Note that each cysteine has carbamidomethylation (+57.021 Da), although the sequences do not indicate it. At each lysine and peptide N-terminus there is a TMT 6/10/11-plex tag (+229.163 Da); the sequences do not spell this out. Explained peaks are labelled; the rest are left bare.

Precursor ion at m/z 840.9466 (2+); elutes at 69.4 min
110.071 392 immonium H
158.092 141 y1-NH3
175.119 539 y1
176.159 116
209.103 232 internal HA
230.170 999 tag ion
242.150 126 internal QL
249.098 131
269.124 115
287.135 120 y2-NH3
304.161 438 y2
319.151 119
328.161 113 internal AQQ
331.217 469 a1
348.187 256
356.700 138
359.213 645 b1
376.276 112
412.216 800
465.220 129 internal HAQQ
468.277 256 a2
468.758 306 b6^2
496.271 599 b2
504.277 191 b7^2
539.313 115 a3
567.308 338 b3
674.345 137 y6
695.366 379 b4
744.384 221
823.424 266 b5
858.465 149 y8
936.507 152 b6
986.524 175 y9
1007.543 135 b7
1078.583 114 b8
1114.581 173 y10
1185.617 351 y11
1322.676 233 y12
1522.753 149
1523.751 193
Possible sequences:
  EHAQQLAAVAEER: 0.99
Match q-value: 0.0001
Source protein: Nuclear mitotic apparatus protein 1 (NUMA1, A0A0B8RSH5)
Protein's organism: Sus scrofa
Measured neutral mass: 1679.879 Da
Order not shown by the fragments: V9-E11

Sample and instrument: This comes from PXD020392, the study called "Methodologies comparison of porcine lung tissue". In terms of species, the sample is from Sus scrofa domesticus. Recorded for this sample: material: lung tissue; tmt mix: control and hydrogen sulfide inhalation lung samples; fraction: fraction 4. Cleaved with trypsin. Spectra were recorded on Orbitrap Fusion Lumos using HCD fragmentation.